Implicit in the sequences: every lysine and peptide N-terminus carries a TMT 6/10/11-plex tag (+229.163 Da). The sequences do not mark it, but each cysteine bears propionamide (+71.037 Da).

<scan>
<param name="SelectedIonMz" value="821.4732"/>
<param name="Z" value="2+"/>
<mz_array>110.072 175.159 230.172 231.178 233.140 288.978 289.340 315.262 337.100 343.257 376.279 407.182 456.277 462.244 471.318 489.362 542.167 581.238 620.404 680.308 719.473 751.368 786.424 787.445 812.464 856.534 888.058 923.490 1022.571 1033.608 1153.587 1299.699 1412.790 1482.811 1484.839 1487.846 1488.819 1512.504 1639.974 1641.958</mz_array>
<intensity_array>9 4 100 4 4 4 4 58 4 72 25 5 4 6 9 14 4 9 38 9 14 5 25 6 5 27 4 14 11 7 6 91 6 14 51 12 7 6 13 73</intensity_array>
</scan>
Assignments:
mz,ion
376.279,y1 +K
489.362,y2 +L
620.404,y3 +M
719.473,y4 +V
856.534,y5 +H
1299.699,y10
343.257,b1 +L
786.424,b6
923.490,b7 +H
462.244,b7^2
1153.587,b9 +VM
315.262,a1
1641.958,parent
581.238,internal-PSGSDH
110.072,immonium H
230.172,tag ion
Best match: LPSGSDHVMLK (prob. 99%)
Mods: only the fixed ones
Elemental formula: C67[13C]8H126N16[15N]2O20S
Precursor mass error: -0.4 ppm
Cleavages seen: 6 of 10
Source protein: Neural cell adhesion molecule 1 (Ncam1, P13595)
Taxon: Mus musculus
Order not shown by the fragments: P2-D6

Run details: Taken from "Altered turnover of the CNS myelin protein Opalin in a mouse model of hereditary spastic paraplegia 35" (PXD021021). Sample origin: Mus musculus. The sample: material: brain myelin; mixed conditions: wild type and FA2H knockout at 6, 13 and 17 months. The enzyme used for digestion was trypsin. Instrument for these spectra: LTQ Orbitrap Velos. Charge deconvolution was applied to those fragments whose charge was readable.